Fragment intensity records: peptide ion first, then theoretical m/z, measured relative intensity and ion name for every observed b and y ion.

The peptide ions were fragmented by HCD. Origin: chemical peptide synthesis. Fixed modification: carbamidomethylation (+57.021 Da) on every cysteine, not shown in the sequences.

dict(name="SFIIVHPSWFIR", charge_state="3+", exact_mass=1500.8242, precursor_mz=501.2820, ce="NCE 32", mz=[175.119,235.108,288.203,348.192,403.221,471.751,521.285,577.827,621.351,634.369,708.383,805.436,942.494,1041.563], intensity=[0.05,0.20,0.01,0.03,0.07,0.29,0.06,0.11,0.04,0.19,0.08,1.00,0.16,0.11], assignment=["y1","b2","y2","b3","y6++","y7++","y8++","y9++","y4","y10++","y5","y6","y7","y8"])

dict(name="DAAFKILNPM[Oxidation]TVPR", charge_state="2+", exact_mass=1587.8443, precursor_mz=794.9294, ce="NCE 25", mz=[175.119,187.071,258.108,272.172,371.240,405.177,472.288,533.272,592.845,646.356,666.379,701.897,716.376,737.416,759.440,830.419,873.483,943.503,1056.587,1184.682,1317.687,1331.750], intensity=[0.02,0.07,0.56,0.25,0.03,0.37,0.02,0.13,0.33,0.65,0.35,0.15,0.68,0.35,0.43,0.69,0.28,1.00,0.89,0.24,0.11,0.03], assignment=["y1","b2","b3","y2","y3","b4","y4","b5","y10++","b6","y11++","y12++","y6","y13++","b7","y7","b8","y8","y9","y10","b12","y11"])

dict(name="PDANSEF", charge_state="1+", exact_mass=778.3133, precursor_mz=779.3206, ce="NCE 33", mz=[166.086,213.087,284.124,398.167,485.199,614.242], intensity=[0.13,0.98,1.00,0.89,0.40,0.27], assignment=["y1","b2","b3","b4","b5","b6"])

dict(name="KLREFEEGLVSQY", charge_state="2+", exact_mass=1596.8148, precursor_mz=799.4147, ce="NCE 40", mz=[182.081,242.186,310.140,398.287,402.224,466.745,495.256,527.330,551.798,674.398,803.441,932.484,989.505,1102.589,1201.658], intensity=[0.37,0.03,0.10,0.16,0.07,0.10,0.42,0.10,0.22,0.10,0.30,0.28,1.00,0.61,0.11], assignment=["y1","b2","y2","b3","b6++","b7++","b8++","b4","b9++","b5","b6","b7","b8","b9","b10"])

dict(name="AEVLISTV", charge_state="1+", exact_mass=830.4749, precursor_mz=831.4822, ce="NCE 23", mz=[201.087,219.134,300.155,306.166,413.239,419.250,526.324,532.334,613.356,631.403,714.403], intensity=[0.03,0.03,0.30,0.03,1.00,0.11,0.87,0.10,0.27,0.04,0.10], assignment=["b2","y2","b3","y3","b4","y4","b5","y5","b6","y6","b7"])